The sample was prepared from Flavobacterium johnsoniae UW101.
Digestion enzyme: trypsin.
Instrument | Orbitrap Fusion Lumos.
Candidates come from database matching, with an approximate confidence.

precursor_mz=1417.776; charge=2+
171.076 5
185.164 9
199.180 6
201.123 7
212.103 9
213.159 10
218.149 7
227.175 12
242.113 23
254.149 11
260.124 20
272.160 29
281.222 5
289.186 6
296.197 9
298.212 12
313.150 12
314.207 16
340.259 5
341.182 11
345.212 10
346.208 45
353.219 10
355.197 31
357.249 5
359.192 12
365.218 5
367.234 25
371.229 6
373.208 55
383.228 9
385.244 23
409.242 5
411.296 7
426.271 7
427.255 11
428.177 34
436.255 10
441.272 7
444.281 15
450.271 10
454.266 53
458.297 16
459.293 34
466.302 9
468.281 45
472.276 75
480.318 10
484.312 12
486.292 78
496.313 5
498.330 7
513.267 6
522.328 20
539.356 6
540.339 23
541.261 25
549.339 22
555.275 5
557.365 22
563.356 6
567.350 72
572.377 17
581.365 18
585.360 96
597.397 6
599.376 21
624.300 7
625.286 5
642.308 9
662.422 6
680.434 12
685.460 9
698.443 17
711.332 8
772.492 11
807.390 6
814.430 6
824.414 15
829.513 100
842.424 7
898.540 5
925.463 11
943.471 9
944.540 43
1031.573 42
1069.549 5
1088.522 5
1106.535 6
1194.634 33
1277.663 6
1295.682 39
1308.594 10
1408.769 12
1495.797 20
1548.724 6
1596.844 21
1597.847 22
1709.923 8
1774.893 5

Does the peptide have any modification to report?
Yes, this peptide carries deamidation on N19.

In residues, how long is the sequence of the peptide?
The peptide has 28 residues.

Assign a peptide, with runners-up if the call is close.
- LVTSALIPNTDITSLTYSN(deam)GSLIIGAAK (98%)

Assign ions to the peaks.
218.149	y2
289.186	y3
346.208	y4
459.293	y5
572.377	y6
685.460	y7
772.492	y8
829.513	y9
944.540	y10
1031.573	y11
1194.634	y12
1295.682	y13
1408.769	y14
1495.797	y15
1596.844	y16
1709.923	y17
213.159	b2
314.207	b3
472.276	b5
585.360	b6
698.443	b7
201.123	y2-17
272.160	y3-17
1277.663	y13-18
296.197	b3-18
383.228	b4-18
454.266	b5-18
567.350	b6-18
680.434	b7-18
185.164	a2
444.281	a5
557.365	a6
199.180	int LI-28
212.103	int PN
227.175	int LI
242.113	int TSA-18
260.124	int TSA
298.212	int ALI
313.150	int PNT
340.259	int LII
359.192	int VTSA
371.229	int GSLI
373.208	int TSAL
385.244	int SALI
428.177	int PNTD
541.261	int PNTDI
642.308	int PNTDIT
1597.847	y16 M+1

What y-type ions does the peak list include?
y2, y3, y4, y5, y6, y7, y8, y9, y10, y11, y12, y13, y14, y15, y16 and y17.

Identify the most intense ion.
Ion: y9. m/z: 829.513. Corresponds to the last 9 residues (GSLIIGAAK), charge 1+.

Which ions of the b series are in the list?
b2, b3, b5, b6 and b7.